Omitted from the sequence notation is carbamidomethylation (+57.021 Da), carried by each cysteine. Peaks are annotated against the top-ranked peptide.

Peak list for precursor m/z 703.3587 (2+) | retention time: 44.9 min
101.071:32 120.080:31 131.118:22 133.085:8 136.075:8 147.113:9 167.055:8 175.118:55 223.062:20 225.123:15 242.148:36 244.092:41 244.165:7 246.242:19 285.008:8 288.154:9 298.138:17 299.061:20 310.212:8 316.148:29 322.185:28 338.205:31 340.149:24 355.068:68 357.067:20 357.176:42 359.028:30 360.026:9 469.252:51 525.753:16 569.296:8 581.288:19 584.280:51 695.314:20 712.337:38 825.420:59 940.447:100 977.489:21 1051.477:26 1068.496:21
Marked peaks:
101.071	Q immonium
120.080	F immonium
175.118	y1
225.123	b2
242.148	LQ internal
244.092	QD internal
310.212	a3
322.185	y2
338.205	b3
357.176	LQD internal
469.252	y3
525.753	y8-H2O^2
581.288	b5
584.280	y4
695.314	y5-NH3
712.337	y5
825.420	y6
940.447	y7
1051.477	y8-NH3
1068.496	y8
Putative peptide: [-17.0265]-QLLQDLQDFFR
Confidence: very strong
Could also be: nothing close
PTMs: cyclisation to pyroglutamate on the N-terminus; Molecular formula: C65H96N16O19; Monoisotopic mass: 1404.7038 Da; Precursor error: -0.7 ppm; Matched intensity: 67%; Order not fixed by the main ion series: Q1-L2

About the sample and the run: Sample: Homo sapiens. Frag. method: HCD.